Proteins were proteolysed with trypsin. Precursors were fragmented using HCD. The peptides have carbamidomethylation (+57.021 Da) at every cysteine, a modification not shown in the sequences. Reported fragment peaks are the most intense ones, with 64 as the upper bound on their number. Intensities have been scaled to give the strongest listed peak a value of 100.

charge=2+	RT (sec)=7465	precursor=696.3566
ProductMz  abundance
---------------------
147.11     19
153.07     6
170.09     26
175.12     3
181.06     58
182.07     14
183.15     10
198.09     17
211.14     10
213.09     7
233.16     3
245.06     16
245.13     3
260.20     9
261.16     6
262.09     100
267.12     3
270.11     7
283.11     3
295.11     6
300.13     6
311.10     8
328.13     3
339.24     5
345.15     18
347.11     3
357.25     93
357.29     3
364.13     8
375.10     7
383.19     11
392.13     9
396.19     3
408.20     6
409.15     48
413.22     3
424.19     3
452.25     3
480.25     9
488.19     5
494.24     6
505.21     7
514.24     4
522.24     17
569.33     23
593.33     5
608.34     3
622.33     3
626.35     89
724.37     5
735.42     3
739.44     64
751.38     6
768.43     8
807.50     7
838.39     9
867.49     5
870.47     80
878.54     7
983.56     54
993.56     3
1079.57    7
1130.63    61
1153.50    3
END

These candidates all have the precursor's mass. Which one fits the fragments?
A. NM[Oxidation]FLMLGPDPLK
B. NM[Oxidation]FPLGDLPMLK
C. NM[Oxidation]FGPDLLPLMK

The answer is NM[Oxidation]FLMLGPDPLK, option A.

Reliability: 0.99
Labelled peaks: y1 (147.11); PL-CO internal (183.15); b2-CH4SO (198.09); PL internal (211.14); PD internal (213.09); FL-CO internal (233.16); b2-NH3 (245.06); LM internal (245.13); y2 (260.20); FL internal (261.16); b2 (262.09); M[Oxidation]F-CO internal (267.12); GPD internal (270.11); M[Oxidation]F internal (295.11); y3-H2O (339.24); b3-CH4SO (345.15); y3 (357.25); LGPD internal (383.19); b3-NH3 (392.13); M[Oxidation]FL internal (408.20); b3 (409.15); a4 (494.24); b4-NH3 (505.21); b4 (522.24); y5 (569.33); y6-H2O (608.34); y6 (626.35); y7 (739.44); y8 (870.47); y9 (983.56); y10 (1130.63)